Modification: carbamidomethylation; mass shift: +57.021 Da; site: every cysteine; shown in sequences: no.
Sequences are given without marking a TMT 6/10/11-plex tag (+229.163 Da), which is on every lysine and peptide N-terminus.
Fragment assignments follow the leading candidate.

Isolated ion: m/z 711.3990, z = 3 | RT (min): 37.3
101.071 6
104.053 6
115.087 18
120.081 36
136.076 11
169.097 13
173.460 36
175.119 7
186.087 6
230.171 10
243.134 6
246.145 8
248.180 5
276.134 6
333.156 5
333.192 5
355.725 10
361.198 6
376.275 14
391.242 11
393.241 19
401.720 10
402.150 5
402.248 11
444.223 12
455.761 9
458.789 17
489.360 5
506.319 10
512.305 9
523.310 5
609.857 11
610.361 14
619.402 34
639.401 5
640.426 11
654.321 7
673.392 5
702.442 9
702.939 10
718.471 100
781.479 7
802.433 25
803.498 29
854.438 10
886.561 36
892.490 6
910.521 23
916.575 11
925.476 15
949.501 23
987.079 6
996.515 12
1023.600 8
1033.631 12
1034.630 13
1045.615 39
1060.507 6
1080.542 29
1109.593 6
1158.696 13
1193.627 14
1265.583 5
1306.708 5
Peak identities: {"175.12": "y1 +R", "654.32": "y6", "854.44": "y8 +TV", "925.48": "y9 +A", "996.52": "y10 +A", "1109.59": "y11 +L", "639.40": "b5", "781.48": "b7 +AA", "910.52": "b8 +E", "1023.60": "b9 +L", "120.08": "imm(F)", "230.17": "whole tag"}
Match: LAGPAAAELLAATVSTGFSR
Assignment confidence: 0.90
Molecular formula: C92[13C]4H159N24[15N]O29 | Share of listed intensity explained: 16% | Bond coverage: 9 of 19 | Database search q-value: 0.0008 | Protein match: Protein MENT (MENT, Q9BUN1) | Precursor neutral mass: 2131.175 Da

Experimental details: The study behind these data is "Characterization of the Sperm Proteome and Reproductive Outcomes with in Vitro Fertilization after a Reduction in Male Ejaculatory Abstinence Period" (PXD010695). organism=Homo sapiens. Experimental condition: material: sperm from semen; clinical group: normal. Protease for the digest: trypsin. Spectra were acquired by HCD fragmentation; the instrument was Orbitrap Fusion.